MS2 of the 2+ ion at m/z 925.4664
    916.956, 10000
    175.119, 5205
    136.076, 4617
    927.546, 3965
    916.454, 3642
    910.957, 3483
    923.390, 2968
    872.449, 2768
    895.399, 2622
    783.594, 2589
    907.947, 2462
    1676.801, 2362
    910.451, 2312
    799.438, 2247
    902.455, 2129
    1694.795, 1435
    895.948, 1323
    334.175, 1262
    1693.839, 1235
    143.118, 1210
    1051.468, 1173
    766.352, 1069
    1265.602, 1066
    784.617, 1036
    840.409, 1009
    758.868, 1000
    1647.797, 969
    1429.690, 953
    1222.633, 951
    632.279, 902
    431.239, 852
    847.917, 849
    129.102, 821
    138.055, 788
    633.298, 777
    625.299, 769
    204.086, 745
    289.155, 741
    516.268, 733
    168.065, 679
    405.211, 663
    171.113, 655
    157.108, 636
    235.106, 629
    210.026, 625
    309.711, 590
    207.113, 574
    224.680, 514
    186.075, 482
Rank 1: GIYAYGFEKPSAIQQR plus a sodium ion in place of a proton (+21.982 Da), site not determined
Match confidence: 90%
Could also be: -
Ions assigned: imm Y = 136.08, a2 = 143.12, y1-H2O = 157.11, b2 = 171.11, y1 = 175.12, internal-YA-CO = 207.11, internal-YA = 235.11, b3 = 334.18, b4 = 405.21, y3 = 431.24, b6 = 625.30, y13²⁺ = 758.87, y7 = 799.44, y14²⁺ = 840.41, a8 = 895.40, precursor-H2O²⁺ = 916.45, precursor-NH3²⁺ = 916.96, b8 = 923.39, y8 = 927.55, b9 = 1051.47, y11-NH3 = 1265.60

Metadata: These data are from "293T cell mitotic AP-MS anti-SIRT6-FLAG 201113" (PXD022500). The sample was taken from Homo sapiens. Sample details: strain: HEK293T; material: cells; treatment: paclitaxel (mitotic arrest); time: mitosis; medium: DMEM with 10% fetal bovine serum; extract: anti-FLAG immunoprecipitation, in-gel digest. The proteins underwent trypsin digestion. These are HCD spectra acquired on Q Exactive HF.